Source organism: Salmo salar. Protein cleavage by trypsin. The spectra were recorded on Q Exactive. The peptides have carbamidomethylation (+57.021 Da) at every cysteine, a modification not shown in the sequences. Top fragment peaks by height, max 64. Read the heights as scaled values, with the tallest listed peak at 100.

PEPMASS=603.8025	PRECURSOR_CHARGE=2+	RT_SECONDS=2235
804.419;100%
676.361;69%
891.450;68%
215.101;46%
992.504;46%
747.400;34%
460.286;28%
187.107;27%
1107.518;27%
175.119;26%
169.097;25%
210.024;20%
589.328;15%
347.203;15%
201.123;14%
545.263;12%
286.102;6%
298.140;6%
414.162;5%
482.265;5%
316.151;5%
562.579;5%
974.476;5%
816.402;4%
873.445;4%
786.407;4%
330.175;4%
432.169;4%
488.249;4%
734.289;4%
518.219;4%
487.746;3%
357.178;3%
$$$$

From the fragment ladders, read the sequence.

The precursor has m/z 603.8025 and charge 2+, which gives a neutral mass of 1205.590 Da.

y series, C-terminal end first, starting from the mass of water plus a proton (19.018):
y1 175.119: +156.101 = R
y3 347.203: +172.084 = tentatively A + T, order unknown
y4 460.286: +113.083 = L/I
y5 589.328: +129.042 = E
y6 676.361: +87.033 = S
y7 747.400: +71.039 = A
y8 804.419: +57.019 = G
y9 891.450: +87.031 = S
y10 992.504: +101.054 = T
y11 1107.518: +115.014 = D
Mass difference, last y ion to MH+: 99.08 = V

From a start of one proton (1.007), the b ions read from the N-terminal end:
b2 215.101: +214.094 = tentatively D + V, order unknown
b3 316.151: +101.050 = T

What the steps support is VDTSGASEL(172.084 Da)R; they leave the rest open. Each L may be isoleucine.

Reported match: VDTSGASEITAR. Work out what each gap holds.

TA weighs 172.085, for the gap of 172.084.
Its calculated mass is 1205.589 Da, and the precursor gives 1205.590.

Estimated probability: 0.99
Identified fragments: {"y1+": 175.119, "y3+": 347.203, "y4+": 460.286, "y5+": 589.328, "y6+": 676.361, "y7+": 747.400, "y8+": 804.419, "y9+": 891.450, "y10+": 992.504, "y11+": 1107.518, "b2+": 215.101, "b3+": 316.151, "y3-NH3+": 330.175, "y8-H2O+": 786.407, "y9-H2O+": 873.445, "y10-H2O++": 487.746, "y11-H2O++": 545.263, "b3-H2O+": 298.140, "a2+": 187.107, "y10-H2O++ isotope": 488.249}